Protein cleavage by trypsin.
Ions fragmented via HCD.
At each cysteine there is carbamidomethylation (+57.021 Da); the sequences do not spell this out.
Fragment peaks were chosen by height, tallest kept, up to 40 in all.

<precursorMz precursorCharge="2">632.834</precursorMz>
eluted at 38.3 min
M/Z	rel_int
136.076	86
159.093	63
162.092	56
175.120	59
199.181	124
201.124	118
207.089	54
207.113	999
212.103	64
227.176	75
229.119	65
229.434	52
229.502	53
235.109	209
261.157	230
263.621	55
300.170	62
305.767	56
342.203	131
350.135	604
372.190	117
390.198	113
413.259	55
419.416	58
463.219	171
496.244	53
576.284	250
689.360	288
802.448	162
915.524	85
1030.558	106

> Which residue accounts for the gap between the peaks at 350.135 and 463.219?
Observed 113.084, residue mass 113.084, matched to leucine or isoleucine (L/I).

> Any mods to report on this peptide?
No, there is none to report.

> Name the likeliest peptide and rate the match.
1) SFDLIIWENK (0.99)

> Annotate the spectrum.
| m/z | ion |
|---|---|
| 159.093 | W immonium |
| 199.181 | int LI-CO |
| 201.124 | int DL-CO |
| 207.113 | a2 |
| 227.176 | int LI |
| 229.119 | int DL |
| 235.109 | b2 |
| 261.157 | y2 |
| 300.170 | int IW |
| 342.203 | int DLI |
| 350.135 | b3 |
| 372.190 | y3-H2O |
| 390.198 | y3 |
| 463.219 | b4 |
| 576.284 | y4 |
| 689.360 | y5 |
| 802.448 | y6 |
| 915.524 | y7 |
| 1030.558 | y8 |

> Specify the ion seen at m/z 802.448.
The peak at m/z 802.448 belongs to y6, i.e. the last 6 residues (IIWENK), charge 1+.

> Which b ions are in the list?
b2, b3 and b4.

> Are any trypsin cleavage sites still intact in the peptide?
It has none.

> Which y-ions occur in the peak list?
y2, y3, y4, y5, y6, y7 and y8.